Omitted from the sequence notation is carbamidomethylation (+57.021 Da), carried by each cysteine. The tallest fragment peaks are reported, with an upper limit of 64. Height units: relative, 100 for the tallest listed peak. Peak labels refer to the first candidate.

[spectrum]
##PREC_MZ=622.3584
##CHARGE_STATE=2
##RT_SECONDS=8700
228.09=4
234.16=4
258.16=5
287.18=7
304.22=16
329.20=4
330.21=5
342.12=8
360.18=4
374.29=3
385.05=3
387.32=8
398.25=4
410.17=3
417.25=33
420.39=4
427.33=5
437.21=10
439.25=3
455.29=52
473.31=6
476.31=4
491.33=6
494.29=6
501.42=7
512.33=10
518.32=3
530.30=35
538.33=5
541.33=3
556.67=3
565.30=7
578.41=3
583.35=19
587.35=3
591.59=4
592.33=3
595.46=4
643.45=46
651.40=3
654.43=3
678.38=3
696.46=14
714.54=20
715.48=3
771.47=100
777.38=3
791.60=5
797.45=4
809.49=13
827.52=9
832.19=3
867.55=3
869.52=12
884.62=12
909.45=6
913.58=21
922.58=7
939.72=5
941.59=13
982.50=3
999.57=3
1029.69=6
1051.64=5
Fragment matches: 304.22 = y2 +ER; 417.25 = y3 +L; 643.45 = y5 +LL; 714.54 = y6 +A; 771.47 = y7 +G; 884.62 = y8 +L; 941.59 = y9 +G; 360.18 = b5; 473.31 = b6 +L; 827.52 = b10; 287.18 = y2-NH3; 867.55 = y8-NH3; 342.12 = b5-H2O; 455.29 = b6-H2O; 583.35 = b8-H2O; 809.49 = b10-H2O; 922.58 = b11-H2O; 1051.64 = b12-H2O; 512.33 = b7-H2O or y4-H2O; 530.30 = b7 or y4; 696.46 = b9-H2O or y6-H2O; 715.48 = y6 13C
Putative peptide: GTGSGLGALLLER (99%)
Modified residues: none
Monoisotopic mass: 1242.6932 Da
Cleavages seen: 7 of 12
Measured neutral mass: 1242.702 Da
Order not fixed by the main ion series: G1-S4, E12-R13

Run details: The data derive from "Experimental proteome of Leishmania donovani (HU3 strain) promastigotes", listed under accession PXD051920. The sample was sourced from Leishmania donovani. Conditions of this sample: strain: HU3; material: promastigote cells; time: mid-logarithmic growth phase; medium: RPMI with 10% fetal bovine serum and hemin. Protease: trypsin. Mass spectrometer: LTQ Orbitrap Velos. The fragment scans are low resolution (about ±0.5 m/z).